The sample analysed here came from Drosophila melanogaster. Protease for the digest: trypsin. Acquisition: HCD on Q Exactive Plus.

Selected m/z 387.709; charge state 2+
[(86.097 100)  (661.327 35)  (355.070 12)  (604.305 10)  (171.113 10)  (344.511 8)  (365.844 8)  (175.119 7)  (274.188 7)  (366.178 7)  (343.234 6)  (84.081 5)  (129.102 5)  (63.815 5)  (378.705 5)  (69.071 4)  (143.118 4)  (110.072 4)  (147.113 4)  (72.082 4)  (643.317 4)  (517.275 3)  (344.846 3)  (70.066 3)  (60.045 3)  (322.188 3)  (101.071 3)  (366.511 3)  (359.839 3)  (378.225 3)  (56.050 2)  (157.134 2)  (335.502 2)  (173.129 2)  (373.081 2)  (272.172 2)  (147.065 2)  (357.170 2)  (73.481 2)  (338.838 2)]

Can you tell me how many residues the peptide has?
The peptide has 7 residues.

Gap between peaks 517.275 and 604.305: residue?
Gap: 87.030 | Match: serine (S) | Residue mass: 87.032

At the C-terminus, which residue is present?
Arginine (R).

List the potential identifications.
{"IGSNEVR": "99%"}

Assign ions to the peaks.
* 175.119 = y1
* 274.188 = y2
* 517.275 = y4
* 604.305 = y5
* 661.327 = y6
* 171.113 = b2
* 643.317 = y6-H2O
* 143.118 = a2
* 378.705 = p-H2O^2
* 60.045 = imm S
* 72.082 = imm V
* 86.097 = imm L/I

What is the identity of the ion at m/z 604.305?
Peak at m/z 604.305, assigned y5: the last 5 residues (SNEVR), charge 1+.

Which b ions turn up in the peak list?
b2.